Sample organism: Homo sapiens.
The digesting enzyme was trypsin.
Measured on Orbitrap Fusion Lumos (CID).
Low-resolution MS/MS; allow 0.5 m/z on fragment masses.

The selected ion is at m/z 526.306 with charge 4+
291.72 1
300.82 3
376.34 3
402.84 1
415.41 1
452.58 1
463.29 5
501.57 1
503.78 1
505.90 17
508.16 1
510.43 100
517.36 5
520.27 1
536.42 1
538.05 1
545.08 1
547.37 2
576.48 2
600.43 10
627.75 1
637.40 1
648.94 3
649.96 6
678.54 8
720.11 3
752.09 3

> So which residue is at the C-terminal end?
Lysine, i.e. K.

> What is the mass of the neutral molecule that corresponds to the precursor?
Multiplying (m/z − 1.00728) by 4 gives a neutral mass of 2101.195 Da.

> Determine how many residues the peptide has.
13 residues long.

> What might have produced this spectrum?
[TMT6plex]-K[TMT6plex]LEGGQQVGM[Oxidation]HSK[TMT6plex] 0.99

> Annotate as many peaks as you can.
{"376.34": "y1+ +K[TMT6plex]", "463.29": "y2+ +S", "300.82": "y3++ +H", "505.90": "y12+++", "649.96": "b8++", "678.54": "b9++ +G", "752.09": "b10++ +M[Oxidation]", "576.48": "b12+++ +HS", "600.43": "y3+ or b7++"}

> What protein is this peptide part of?
Serine/threonine-protein kinase Nek9 (NEK9, Q8TD19), residues 933 to 945.

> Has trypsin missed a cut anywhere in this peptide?
Yes, 1; the enzyme did not cut after K1.

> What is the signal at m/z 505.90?
The peak at m/z 505.90 is assigned to y12+++, which represents the last 12 residues (LEGGQQVGMHSK), charge 3+.

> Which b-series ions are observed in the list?
b8, b9, b10 and b12.